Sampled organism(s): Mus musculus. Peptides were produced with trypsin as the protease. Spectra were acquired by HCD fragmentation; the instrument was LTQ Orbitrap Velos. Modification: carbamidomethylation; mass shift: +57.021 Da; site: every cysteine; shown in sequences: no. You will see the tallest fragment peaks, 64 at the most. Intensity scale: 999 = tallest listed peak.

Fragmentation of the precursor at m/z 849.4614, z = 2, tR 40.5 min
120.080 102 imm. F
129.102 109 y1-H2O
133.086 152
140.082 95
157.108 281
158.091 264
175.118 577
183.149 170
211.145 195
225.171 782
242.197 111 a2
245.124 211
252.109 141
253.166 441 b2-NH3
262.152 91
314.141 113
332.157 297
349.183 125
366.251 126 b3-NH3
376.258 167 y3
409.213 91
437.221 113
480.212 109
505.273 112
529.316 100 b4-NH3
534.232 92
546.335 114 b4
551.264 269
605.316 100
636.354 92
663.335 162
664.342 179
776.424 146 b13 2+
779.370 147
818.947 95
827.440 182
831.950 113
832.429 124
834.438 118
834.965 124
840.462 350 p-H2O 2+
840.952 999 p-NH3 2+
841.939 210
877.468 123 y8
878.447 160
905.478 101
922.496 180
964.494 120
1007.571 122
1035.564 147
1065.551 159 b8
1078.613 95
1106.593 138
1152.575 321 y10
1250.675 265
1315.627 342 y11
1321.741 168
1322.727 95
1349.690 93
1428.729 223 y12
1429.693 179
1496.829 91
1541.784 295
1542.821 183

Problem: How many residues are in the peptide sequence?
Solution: It contains 14 residues.

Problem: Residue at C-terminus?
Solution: Lysine, i.e. K.

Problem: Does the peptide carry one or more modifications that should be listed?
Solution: No, none to report.

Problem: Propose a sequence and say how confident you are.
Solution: RIIYFQDEGSLTKK
Assignment confidence: fairly confident, 95%

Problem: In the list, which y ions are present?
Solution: y3, y8, y10, y11 and y12.

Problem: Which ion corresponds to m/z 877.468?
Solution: m/z 877.468, ion y8, the last 8 residues (DEGSLTKK), charge 1+.

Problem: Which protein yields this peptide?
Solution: Spondin-1 (Spon1, Q8VCC9), residues 167 to 180 (shared; other genes: 1).